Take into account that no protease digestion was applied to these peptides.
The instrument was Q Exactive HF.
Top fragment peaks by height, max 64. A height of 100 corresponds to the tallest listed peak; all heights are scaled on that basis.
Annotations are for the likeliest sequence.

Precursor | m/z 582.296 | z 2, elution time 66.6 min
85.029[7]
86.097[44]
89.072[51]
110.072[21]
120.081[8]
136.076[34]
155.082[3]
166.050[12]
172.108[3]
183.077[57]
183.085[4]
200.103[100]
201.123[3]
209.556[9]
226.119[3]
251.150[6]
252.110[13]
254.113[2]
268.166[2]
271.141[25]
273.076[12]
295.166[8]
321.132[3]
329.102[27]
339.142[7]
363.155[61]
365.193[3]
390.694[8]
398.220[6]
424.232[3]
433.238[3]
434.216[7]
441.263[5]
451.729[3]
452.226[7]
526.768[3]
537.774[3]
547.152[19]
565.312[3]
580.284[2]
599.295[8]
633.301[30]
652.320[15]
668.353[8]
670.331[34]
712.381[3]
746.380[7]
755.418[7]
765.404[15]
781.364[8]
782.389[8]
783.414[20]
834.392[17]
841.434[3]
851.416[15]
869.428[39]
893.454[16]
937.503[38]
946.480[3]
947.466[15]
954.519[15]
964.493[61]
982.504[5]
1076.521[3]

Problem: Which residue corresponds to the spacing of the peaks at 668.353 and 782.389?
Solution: Observed 114.036, residue mass 114.043, matched to asparagine (N).

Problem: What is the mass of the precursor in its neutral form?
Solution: Mass (neutral) 1162.577 Da, computed as (m/z − 1.00728) × 2.

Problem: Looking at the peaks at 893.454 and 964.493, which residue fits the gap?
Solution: Here the gap is 71.039, a match for alanine (A) with its residue mass of 71.037.

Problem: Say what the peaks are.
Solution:
immonium L/I	86.097
immonium H	110.072
immonium F	120.081
immonium Y	136.076
a2	172.108
b2-17	183.077
b2	200.103
internal SL	201.123
internal IH	251.150
internal HN	252.110
b3-17	254.113
b3	271.141
y2	295.166
internal HNS-18	321.132
internal HNS	339.142
internal IHN	365.193
internal FIH	398.220
internal IHNS	452.226
y9-18^2	537.774
y5	633.301
b6	668.353
y6	746.380
b7	782.389
a8	841.434
b8-18	851.416
b8	869.428
y7	893.454
y8-18	946.480
y8-17	947.466
a9	954.519
y8	964.493
b9	982.504

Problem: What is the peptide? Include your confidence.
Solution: AQAFIHNSLY, probability 0.99